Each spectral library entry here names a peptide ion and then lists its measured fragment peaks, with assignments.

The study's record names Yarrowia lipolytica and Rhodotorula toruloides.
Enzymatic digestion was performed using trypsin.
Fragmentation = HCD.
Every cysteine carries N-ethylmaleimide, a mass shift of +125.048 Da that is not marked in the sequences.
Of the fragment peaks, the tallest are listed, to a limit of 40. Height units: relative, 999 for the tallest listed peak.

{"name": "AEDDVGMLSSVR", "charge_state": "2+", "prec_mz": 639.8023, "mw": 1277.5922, "mzs": [120.080, 155.080, 173.091, 175.118, 178.313, 178.329, 201.086, 231.061, 233.163, 255.133, 316.113, 330.129, 342.092, 360.103, 361.219, 401.166, 413.130, 431.140, 448.250, 459.167, 484.199, 485.188, 502.213, 530.209, 561.334, 572.351, 598.330, 630.795, 679.229, 680.230, 692.374, 705.207, 706.211, 718.260, 749.396, 765.712, 766.046, 848.464, 963.488, 1078.515], "intensities": [22, 37, 184, 40, 17, 17, 225, 20, 36, 23, 70, 30, 21, 37, 49, 28, 32, 160, 151, 17, 24, 17, 83, 54, 184, 53, 81, 30, 47, 61, 105, 17, 29, 16, 999, 136, 59, 184, 120, 389], "label": ["", "", "a2", "y1", "", "", "b2", "int(DD)", "", "", "b3", "int(DDV)", "int(EDD-H2O)", "int(EDD)", "y3", "", "b4-H2O", "b4", "y4", "int(EDDV)", "", "", "a5", "b5", "y5", "", "", "precursor-H2O++", "", "", "y6", "", "", "", "y7", "", "", "y8", "y9", "y10"]}
Estimated confidence: 99%

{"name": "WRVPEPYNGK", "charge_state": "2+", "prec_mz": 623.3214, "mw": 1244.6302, "mzs": [110.070, 129.101, 136.074, 147.111, 178.311, 178.329, 201.123, 204.133, 235.108, 274.120, 301.150, 306.144, 318.176, 326.163, 343.187, 350.133, 383.202, 389.151, 421.173, 442.254, 446.200, 460.185, 518.299, 552.214, 561.265, 578.292, 614.315, 614.809, 640.353, 668.350, 804.388, 839.404, 900.471, 903.449, 904.496, 928.463, 945.487, 1042.510, 1099.535, 1117.544], "intensities": [185, 290, 263, 182, 154, 134, 119, 342, 125, 205, 217, 125, 295, 155, 146, 189, 139, 142, 193, 231, 128, 149, 265, 150, 225, 519, 480, 676, 152, 999, 204, 117, 207, 145, 187, 479, 129, 410, 227, 156], "label": ["", "y1-H2O", "Y immonium", "y1", "", "", "", "y2", "", "", "y3-NH3", "", "y3", "b2-NH3", "b2", "", "b6++", "", "", "b3", "", "", "", "", "y5-NH3", "y5", "precursor-H2O++", "precursor-NH3++", "a5", "b5", "y7", "", "a7", "y8", "", "b7", "", "b8", "b9", ""]}
Estimated confidence: 99%

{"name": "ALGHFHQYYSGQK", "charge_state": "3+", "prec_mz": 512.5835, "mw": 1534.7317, "mzs": [110.071, 129.102, 130.086, 136.075, 147.113, 157.133, 185.128, 195.088, 285.135, 318.174, 332.192, 340.685, 342.156, 396.201, 419.225, 428.204, 432.204, 445.536, 451.212, 463.735, 477.733, 483.230, 488.906, 500.906, 505.738, 506.910, 579.273, 582.288, 635.341, 639.807, 647.802, 658.794, 663.335, 667.799, 676.313, 732.854, 745.350, 873.408, 1010.465, 1157.533], "intensities": [37, 88, 42, 57, 67, 373, 75, 89, 34, 40, 33, 45, 55, 134, 95, 97, 53, 33, 160, 59, 70, 37, 157, 67, 38, 74, 114, 155, 41, 33, 90, 86, 88, 113, 999, 139, 160, 87, 100, 82], "label": ["H immonium", "y1-H2O", "y1-NH3", "Y immonium", "y1", "a2", "b2", "int(GH)", "int(HF)", "", "y3", "", "int(GHF)", "b7++", "y4", "y7-H2O++", "y10+++", "", "y11+++", "", "b8++", "", "y12+++", "", "y8++", "precursor-NH3+++", "y9++", "y5", "a6", "", "y10++", "", "b6", "y11-NH3++", "y11++", "y12++", "y6", "y7", "y8", "y9"]}
Estimated confidence: 99%

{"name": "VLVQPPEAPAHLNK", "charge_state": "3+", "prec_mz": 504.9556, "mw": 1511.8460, "mzs": [117.101, 147.112, 185.164, 208.107, 209.091, 211.106, 213.158, 227.101, 228.133, 261.154, 298.138, 312.227, 324.154, 329.253, 340.197, 341.217, 350.673, 358.528, 374.239, 375.716, 395.204, 440.285, 464.236, 473.242, 488.763, 511.299, 528.284, 528.777, 537.289, 582.335, 592.313, 592.806, 633.333, 679.387, 700.341, 750.423, 813.424, 879.467, 976.519, 1073.571], "intensities": [24, 13, 221, 19, 12, 30, 229, 26, 92, 31, 27, 40, 24, 13, 33, 23, 16, 29, 20, 15, 31, 16, 23, 15, 147, 16, 39, 29, 999, 12, 125, 114, 17, 97, 19, 39, 27, 22, 101, 133], "label": ["", "y1", "a2", "", "int(PE-H2O)", "", "b2", "int(PE)", "int(VQ)", "y2", "int(PEA)", "b3", "int(PPE)", "", "y6++", "int(LVQ)", "", "", "y3", "y7++", "", "b4", "", "", "y9++", "y4", "y10-H2O++", "y10-NH3++", "y10++", "y5", "y11-H2O++", "y11-NH3++", "", "y6", "", "y7", "", "y8", "y9", "y10"]}
Estimated confidence: 99%